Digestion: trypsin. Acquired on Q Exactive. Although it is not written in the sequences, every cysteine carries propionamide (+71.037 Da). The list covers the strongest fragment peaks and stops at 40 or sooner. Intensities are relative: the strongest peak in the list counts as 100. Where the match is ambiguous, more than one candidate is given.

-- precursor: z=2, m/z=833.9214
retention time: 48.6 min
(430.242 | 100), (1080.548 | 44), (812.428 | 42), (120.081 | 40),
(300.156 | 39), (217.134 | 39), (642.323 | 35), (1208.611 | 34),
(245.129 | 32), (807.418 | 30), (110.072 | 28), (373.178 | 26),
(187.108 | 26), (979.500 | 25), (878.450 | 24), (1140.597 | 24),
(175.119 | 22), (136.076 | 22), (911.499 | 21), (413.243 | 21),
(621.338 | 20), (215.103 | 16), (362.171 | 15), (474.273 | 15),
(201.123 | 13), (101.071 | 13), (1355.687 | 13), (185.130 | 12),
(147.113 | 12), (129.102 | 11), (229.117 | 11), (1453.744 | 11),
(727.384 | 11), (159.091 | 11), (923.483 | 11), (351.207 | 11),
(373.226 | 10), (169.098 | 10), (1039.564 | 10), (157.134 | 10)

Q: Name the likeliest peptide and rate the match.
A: DVPFQTTAWFTPTR - high

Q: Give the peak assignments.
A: {"y1": 175.119, "y3": 373.226, "y4": 474.273, "y5": 621.338, "y6": 807.418, "y7": 878.450, "y8": 979.500, "y9": 1080.548, "y10": 1208.611, "y11": 1355.687, "b2": 215.103, "a2": 187.108, "imm. Q": 101.071, "imm. F": 120.081, "imm. W": 159.091}
Probable co-eluting peptide: AIDLLTQVGIPDPASR (2+, m/z 833.46): b2 185.130, b3 300.156, b4 413.243, y4 430.242, y6 642.323, y8 812.428, y9 911.499, y11 1140.597